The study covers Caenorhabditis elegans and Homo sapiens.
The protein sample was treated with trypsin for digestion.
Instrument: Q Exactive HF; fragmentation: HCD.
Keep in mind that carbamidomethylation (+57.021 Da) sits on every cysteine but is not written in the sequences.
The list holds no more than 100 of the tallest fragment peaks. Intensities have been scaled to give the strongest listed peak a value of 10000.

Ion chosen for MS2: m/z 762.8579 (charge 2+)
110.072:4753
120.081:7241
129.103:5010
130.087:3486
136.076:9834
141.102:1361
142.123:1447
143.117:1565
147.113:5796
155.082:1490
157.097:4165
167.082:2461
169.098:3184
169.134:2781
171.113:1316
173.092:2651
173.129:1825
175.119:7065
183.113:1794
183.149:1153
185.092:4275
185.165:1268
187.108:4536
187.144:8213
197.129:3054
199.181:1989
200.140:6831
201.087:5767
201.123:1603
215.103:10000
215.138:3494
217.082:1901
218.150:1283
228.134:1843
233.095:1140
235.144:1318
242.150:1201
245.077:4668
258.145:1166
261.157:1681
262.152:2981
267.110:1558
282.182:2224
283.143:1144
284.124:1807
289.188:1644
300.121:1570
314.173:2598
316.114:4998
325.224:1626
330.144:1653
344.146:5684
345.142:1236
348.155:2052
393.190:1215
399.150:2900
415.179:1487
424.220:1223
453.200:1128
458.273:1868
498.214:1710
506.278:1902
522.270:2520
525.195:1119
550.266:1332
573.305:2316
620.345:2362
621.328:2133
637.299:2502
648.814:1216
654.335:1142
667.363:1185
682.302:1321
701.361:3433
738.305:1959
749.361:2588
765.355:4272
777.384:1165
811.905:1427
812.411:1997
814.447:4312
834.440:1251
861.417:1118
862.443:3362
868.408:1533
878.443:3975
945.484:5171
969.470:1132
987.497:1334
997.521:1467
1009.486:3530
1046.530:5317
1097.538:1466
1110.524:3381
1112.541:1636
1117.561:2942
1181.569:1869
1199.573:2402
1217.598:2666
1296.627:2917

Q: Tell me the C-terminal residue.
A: R = arginine.

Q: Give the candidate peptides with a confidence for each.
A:
1. VDEATMLQDLM[Oxidation]SR, 0.99

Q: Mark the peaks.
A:
175.119,y_1
262.152,y_2
522.270,y_4
637.299,y_5
765.355,y_6
878.443,y_7
1009.486,y_8
1110.524,y_9
1181.569,y_10
215.103,b_2
344.146,b_3
415.179,b_4
458.273,y_4-CH4SO
701.361,y_6-CH4SO
814.447,y_7-CH4SO
861.417,y_7-NH3
945.484,y_8-CH4SO
1046.530,y_9-CH4SO
498.214,b_5-H2O
187.108,a_2
316.114,internal-DEA

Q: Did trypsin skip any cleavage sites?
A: None.

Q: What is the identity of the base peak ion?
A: The signal at m/z 215.103 is annotated b_2: the first 2 residues (VD), charge 1+.